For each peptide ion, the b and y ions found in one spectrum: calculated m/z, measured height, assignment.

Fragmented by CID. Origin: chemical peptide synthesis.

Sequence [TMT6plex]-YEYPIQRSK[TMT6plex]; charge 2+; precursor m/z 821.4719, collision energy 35
<peaks>
- 1266.668 30 "b8"
- 1249.710 300 "y8"
- 1179.636 70 "b7"
- 1120.668 769 "y7"
- 1023.535 90 "b6"
- 957.604 999 "y6"
- 895.476 110 "b5"
- 860.552 60 "y5"
- 782.392 130 "b4"
- 747.467 100 "y4"
- 685.339 559 "b3"
- 633.838 100 "b8^2+"
- 625.359 50 "y8^2+"
- 619.409 100 "y3"
- 590.322 150 "b7^2+"
- 560.837 769 "y7^2+"
- 522.276 949 "b2"
- 479.306 70 "y6^2+"
- 463.308 160 "y2"
- 393.234 200 "b1"
- 376.276 70 "y1"
</peaks>

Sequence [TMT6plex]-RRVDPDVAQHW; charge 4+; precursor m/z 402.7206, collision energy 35
<peaks>
- 853.521 50 "b5"
- 852.400 90 "y7"
- 641.441 10 "b3"
- 640.320 30 "y5"
- 633.859 60 "b9^2+"
- 541.252 20 "y4"
- 534.312 10 "b7^2+"
- 484.777 10 "b6^2+"
- 468.595 70 "b10^3+"
- 426.704 310 "y7^2+"
- 380.223 20 "b8^3+"
- 378.738 440 "b4^2+"
- 356.543 30 "b7^3+"
- 323.521 170 "b6^3+"
- 252.827 999 "b4^3+"
- 205.097 20 "y1"
</peaks>

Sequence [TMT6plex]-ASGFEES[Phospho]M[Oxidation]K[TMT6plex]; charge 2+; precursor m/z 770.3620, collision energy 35
<peaks>
- 850.414 10 "b6"
- 721.372 999 "b5"
- 690.310 170 "y3"
- 592.329 10 "b4"
- 523.311 20 "y2"
</peaks>

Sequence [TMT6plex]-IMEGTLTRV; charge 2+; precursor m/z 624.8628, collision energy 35
<peaks>
- 975.538 200 "b7"
- 906.471 589 "y8"
- 874.491 320 "b6"
- 775.431 190 "y7"
- 761.406 310 "b5"
- 660.359 80 "b4"
- 646.388 619 "y6"
- 603.337 999 "b3"
- 589.367 60 "y5"
- 566.323 909 "b8^2+"
- 488.319 110 "y4"
- 474.295 190 "b2"
- 375.235 30 "y3"
- 343.254 340 "b1"
- 274.187 20 "y2"
</peaks>

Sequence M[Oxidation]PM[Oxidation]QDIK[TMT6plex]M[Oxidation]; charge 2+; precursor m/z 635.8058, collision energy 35
<peaks>
- 1026.516 103 "y6"
- 879.481 338 "y5"
- 751.422 294 "y4"
- 748.300 132 "b6"
- 636.395 29 "y3"
- 562.288 338 "y7^2+"
- 553.283 984 "b7^2+"
- 523.311 823 "y2"
- 520.189 162 "b4"
- 513.762 999 "y6^2+"
- 440.244 15 "y5^2+"
- 392.131 103 "b3"
- 376.215 59 "y4^2+"
- 245.095 73 "b2"
</peaks>

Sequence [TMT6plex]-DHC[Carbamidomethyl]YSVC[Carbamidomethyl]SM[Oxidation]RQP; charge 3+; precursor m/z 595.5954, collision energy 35
<peaks>
- 1143.492 18 "y9"
- 991.451 107 "b6"
- 980.429 214 "y8"
- 893.397 196 "y7"
- 892.382 89 "b5"
- 835.358 999 "b11^2+"
- 805.350 125 "b4"
- 794.328 714 "y6"
- 771.328 232 "b10^2+"
- 720.794 125 "y11^2+"
- 693.278 107 "b9^2+"
- 652.265 107 "y10^2+"
- 642.287 196 "b3"
- 634.298 375 "y5"
- 619.760 54 "b8^2+"
- 576.244 749 "b7^2+"
- 572.250 339 "y9^2+"
- 547.266 268 "y4"
- 496.229 268 "b6^2+"
- 490.718 89 "y8^2+"
- 482.256 535 "b2"
- 446.695 571 "b5^2+"
- 403.179 446 "b4^2+"
- 400.230 125 "y3"
- 397.668 89 "y6^2+"
- 345.197 232 "b1"
- 321.647 232 "b3^2+"
- 317.652 36 "y5^2+"
- 244.129 18 "y2"
</peaks>